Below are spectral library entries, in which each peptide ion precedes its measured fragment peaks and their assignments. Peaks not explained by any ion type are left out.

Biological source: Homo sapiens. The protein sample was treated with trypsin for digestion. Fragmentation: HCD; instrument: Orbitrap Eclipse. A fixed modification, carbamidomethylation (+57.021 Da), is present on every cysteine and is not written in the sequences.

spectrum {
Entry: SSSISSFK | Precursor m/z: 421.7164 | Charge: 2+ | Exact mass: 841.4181
m/z | abundance | annotation
84.080 | 53 | Imm-K-NH3
86.096 | 85 | Imm-L/I
120.080 | 58 | Imm-F
129.102 | 58 | y1-H2O
130.086 | 36 | y1-NH3
147.076 | 80 | a2
147.112 | 50 | y1
157.060 | 19 | b2-H2O
175.071 | 66 | b2
244.092 | 16 | b3-H2O
294.181 | 23 | y2
325.679 | 43 | y6-H2O²⁺
357.176 | 10 | b4-H2O
381.213 | 18 | y3
468.245 | 60 | y4
581.327 | 23 | y5
668.360 | 100 | y6
755.391 | 12 | y7
}
Estimated probability: 99%

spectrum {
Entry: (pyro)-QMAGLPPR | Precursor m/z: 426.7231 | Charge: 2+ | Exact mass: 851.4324
m/z | abundance | annotation
84.044 | 4 | a1
86.096 | 31 | Imm-L/I
129.065 | 4 | int AG
158.091 | 3 | y1-NH3
175.118 | 28 | y1
195.113 | 3 | int PP
243.077 | 3 | b2
255.145 | 4 | y2-NH3
272.171 | 10 | y2
286.123 | 7 | a3
314.117 | 16 | b3
352.198 | 3 | y3-NH3
369.224 | 100 | y3
371.138 | 30 | b4
456.228 | 13 | a5
482.310 | 4 | y4
484.222 | 9 | b5
539.329 | 11 | y5
}
Estimated probability: 99%

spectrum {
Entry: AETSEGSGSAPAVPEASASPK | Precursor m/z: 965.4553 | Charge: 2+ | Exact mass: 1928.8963
m/z | abundance | annotation
129.102 | 22 | y1-H2O
147.113 | 12 | y1
173.092 | 15 | a2
201.087 | 13 | b2
244.165 | 23 | y2
268.165 | 11 | int PAV
298.140 | 10 | int PEA
313.150 | 14 | int GSAP
560.305 | 12 | y6
786.401 | 100 | y8
859.336 | 14 | b10-H2O
877.359 | 26 | b10
1053.556 | 97 | y11
1124.601 | 18 | y12
1144.511 | 20 | b13
1211.632 | 14 | y13
1268.664 | 18 | y14
1412.692 | 11 | y16
1413.707 | 12 | y16 M+1
}
Estimated probability: 99%

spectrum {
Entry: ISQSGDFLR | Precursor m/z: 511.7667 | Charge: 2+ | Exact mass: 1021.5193
m/z | abundance | annotation
84.044 | 59 | Imm-Q-NH3
86.096 | 100 | Imm-L/I
101.070 | 30 | Imm-Q
120.080 | 28 | Imm-F
158.092 | 10 | y1-NH3
173.128 | 17 | a2
175.118 | 51 | y1
201.123 | 19 | b2
402.703 | 12 | y7-H2O²⁺
435.271 | 15 | y3
607.317 | 14 | y5
694.351 | 35 | y6
822.408 | 12 | y7
909.440 | 25 | y8
}
Estimated probability: 99%

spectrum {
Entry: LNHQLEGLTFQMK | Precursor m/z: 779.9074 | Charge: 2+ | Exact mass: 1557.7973
m/z | abundance | annotation
101.070 | 14 | Imm-Q
110.071 | 100 | Imm-H
120.080 | 64 | Imm-F
129.102 | 40 | y1-H2O
130.086 | 30 | y1-NH3
147.112 | 45 | y1
278.153 | 33 | y2
347.185 | 21 | b3-H2O
348.166 | 18 | b3-NH3
365.192 | 49 | b3
388.198 | 15 | b7-NH3²⁺
389.186 | 21 | y3-NH3
476.230 | 26 | b4-NH3
493.252 | 27 | b4
606.339 | 12 | b5
654.331 | 19 | y5
666.343 | 41 | y11²⁺
771.387 | 39 | prec-NH3²⁺
824.432 | 20 | y7
953.478 | 21 | y8
1066.558 | 35 | y9
1194.620 | 20 | y10
}
Estimated probability: 99%